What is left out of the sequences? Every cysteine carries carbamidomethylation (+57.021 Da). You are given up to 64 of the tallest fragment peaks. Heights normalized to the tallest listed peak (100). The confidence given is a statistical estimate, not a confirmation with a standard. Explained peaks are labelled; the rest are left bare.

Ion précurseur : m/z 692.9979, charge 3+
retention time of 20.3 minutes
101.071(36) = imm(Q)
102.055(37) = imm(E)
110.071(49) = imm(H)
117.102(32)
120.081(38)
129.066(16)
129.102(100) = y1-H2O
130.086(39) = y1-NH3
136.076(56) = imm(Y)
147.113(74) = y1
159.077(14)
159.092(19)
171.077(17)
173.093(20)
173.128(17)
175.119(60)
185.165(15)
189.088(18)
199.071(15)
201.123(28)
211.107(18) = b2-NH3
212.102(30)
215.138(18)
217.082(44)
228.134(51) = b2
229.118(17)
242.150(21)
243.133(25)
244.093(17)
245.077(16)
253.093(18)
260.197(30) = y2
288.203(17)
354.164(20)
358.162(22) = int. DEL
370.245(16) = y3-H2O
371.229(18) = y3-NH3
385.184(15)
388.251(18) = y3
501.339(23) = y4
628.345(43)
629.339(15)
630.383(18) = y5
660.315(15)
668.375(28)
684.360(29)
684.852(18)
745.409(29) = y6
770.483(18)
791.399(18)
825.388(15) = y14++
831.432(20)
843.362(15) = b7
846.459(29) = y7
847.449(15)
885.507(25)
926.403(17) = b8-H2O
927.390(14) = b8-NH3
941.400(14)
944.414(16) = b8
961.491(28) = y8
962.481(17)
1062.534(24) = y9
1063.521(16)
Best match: VQAQ(+0.98)HDYTATDTDELQLK
Conf.: 95%
Close rivals: VQ(+0.98)AQHDYTATDTDELQLK (5%)
Formula: C88H137N23O35
Calculated mass: 2075.9647 Da
Share of listed intensity explained: 48%
From protein: Myc box-dependent-interacting protein 1 (BIN1, O00499)
Protein positions: 525-542
Measured neutral mass: 2075.972 Da
Stretches of unproven order: V1-Q2, A3-Q4, H5-Y7

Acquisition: Species sampled: Homo sapiens. Post-mortem brain tissue from a person with dementia was separated by ultracentrifugation into soluble and aggregated (amyloidal plaque) protein fractions to profile their proteomes and protein deamidation. Tryptic peptides of each preparation were fractionated by ERLIC and each fraction analysed by LC-MS/MS. The sample: run type: fraction series; material: post-mortem brain tissue; clinical group: dementia; fraction: ERLIC fraction 12. Proteins were subjected to digestion with trypsin. Fragmented by HCD.